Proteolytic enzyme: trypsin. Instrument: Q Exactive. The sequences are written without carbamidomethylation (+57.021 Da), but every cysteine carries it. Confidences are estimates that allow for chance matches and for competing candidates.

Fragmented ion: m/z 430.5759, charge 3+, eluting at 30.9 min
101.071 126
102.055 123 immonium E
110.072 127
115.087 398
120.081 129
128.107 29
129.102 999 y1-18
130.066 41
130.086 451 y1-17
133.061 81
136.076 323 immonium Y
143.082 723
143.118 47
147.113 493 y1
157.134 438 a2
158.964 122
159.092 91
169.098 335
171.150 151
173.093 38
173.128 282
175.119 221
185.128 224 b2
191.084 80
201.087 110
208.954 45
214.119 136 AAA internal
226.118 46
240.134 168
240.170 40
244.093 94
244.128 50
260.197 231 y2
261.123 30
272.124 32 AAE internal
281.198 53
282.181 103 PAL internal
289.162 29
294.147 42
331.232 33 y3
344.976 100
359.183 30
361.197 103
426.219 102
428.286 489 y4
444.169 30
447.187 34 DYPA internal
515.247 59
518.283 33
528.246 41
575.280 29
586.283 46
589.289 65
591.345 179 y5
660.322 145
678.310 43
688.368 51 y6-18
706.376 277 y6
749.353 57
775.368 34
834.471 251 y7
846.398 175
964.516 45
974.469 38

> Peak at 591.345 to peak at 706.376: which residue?
gap=115.031; residue=aspartate (D); residue mass=115.027

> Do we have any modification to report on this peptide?
No, there is none to report.

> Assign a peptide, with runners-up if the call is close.
IAAAEKDYPALK
Confidence: 99%

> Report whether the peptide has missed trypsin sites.
1 skipped, after K6.

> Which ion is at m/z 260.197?
Peak m/z 260.197 -> y2: the last 2 residues (LK), charge 1+.

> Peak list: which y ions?
y1, y2, y3, y4, y5, y6 and y7.